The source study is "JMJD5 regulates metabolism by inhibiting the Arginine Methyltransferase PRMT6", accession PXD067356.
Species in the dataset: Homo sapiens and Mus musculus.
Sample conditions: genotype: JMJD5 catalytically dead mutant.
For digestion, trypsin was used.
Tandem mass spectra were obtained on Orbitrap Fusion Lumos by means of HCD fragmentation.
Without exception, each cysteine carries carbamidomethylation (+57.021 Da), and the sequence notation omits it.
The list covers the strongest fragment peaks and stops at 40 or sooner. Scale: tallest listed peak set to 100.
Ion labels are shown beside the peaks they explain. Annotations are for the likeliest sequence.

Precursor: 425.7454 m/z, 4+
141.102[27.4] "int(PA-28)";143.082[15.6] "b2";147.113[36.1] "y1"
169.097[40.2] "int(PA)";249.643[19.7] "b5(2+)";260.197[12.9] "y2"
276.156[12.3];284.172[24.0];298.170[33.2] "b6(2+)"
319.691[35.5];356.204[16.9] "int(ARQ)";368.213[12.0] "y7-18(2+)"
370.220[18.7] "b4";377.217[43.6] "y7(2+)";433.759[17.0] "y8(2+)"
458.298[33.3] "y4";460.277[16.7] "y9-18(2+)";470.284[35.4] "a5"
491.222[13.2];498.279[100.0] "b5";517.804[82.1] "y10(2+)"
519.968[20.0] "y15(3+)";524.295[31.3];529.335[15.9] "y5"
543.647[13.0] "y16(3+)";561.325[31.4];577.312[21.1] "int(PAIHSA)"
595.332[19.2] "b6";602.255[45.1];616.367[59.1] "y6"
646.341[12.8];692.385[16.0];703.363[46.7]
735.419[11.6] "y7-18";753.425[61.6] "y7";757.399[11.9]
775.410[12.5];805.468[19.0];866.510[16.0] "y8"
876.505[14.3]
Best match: AAARQPAPAIHSAPTIK (0.99)
Modified residues: none | Molecular formula: C75H126N24O21 | Precursor mass error: -0.3 ppm | Explained intensity: 71% | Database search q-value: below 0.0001 | Observed mass: 1698.952 Da